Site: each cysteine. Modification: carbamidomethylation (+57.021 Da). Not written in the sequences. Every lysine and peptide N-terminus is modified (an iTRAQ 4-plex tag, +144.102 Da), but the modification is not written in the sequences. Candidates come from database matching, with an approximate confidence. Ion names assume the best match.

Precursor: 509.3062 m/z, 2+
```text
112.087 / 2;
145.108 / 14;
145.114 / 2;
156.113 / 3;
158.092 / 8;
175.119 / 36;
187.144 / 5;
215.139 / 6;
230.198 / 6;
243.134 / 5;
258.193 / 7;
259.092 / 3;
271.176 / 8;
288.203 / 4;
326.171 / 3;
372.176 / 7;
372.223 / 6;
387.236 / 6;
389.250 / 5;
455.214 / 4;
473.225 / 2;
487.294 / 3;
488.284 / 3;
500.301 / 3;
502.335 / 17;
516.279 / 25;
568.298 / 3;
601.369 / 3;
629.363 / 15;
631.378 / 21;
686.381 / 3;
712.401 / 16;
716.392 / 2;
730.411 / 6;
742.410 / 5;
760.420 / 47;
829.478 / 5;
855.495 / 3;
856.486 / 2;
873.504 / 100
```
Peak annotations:
ion	m/z
immonium R-NH3	112.09
tag ion	145.11
y1-NH3	158.09
y1	175.12
int(LT-CO)	187.14
int(LT)	215.14
a1	230.20
int(EL)	243.13
b1	258.19
int(EE)	259.09
y2-NH3	271.18
y2	288.20
int(EEL)	372.18
y3-NH3	372.22
b2	387.24
y3	389.25
int(EELT)	473.23
a3	488.28
precursor-H2O++	500.30
y4	502.34
b3	516.28
a4	601.37
b4	629.36
y5	631.38
b5-H2O	712.40
b5	730.41
y6-H2O	742.41
y6	760.42
Best match: LEELTLR
Confidence: confident, 99%
Modified residues: only the fixed ones
Calculated mass: 1016.5988 Da
Precursor error: -0.9 ppm
Explained intensity: 69%
Bond coverage: 6 of 6
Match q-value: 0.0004
Species: Mus musculus
Order taken from the database: none

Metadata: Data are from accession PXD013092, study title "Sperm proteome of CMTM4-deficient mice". In terms of species, the sample is from Mus musculus. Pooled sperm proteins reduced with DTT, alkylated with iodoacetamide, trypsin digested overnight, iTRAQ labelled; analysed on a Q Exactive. Recorded for this sample: material: sperm; itraq mix: Cmtm4 knockout and wild type. Proteolysis: trypsin. MS used: Q Exactive.